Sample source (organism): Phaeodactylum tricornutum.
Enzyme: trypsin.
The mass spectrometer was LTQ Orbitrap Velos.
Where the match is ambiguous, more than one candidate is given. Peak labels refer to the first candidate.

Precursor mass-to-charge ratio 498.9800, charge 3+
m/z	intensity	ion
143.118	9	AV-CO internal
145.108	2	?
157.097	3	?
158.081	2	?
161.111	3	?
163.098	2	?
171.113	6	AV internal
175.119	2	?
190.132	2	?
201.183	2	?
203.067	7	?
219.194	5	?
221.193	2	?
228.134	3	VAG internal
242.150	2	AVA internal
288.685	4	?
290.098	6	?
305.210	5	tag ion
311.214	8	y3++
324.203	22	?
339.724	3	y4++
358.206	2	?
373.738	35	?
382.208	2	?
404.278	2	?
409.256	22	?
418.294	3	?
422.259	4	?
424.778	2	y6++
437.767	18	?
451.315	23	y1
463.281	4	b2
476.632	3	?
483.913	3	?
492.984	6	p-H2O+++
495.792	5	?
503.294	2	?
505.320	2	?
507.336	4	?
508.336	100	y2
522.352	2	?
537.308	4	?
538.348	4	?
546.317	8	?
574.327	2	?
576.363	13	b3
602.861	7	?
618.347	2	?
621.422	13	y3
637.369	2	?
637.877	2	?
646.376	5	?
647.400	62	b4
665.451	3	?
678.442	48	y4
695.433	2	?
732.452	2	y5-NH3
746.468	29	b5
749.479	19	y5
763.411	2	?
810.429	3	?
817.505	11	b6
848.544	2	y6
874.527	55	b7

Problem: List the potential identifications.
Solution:
* (itraq8)-SALAVAGIGK(itraq8) (confidence 0.90)

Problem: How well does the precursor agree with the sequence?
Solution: We calculate m/z 498.9870, so the error is -14.0 ppm.

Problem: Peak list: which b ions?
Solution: b2, b3, b4, b5, b6 and b7.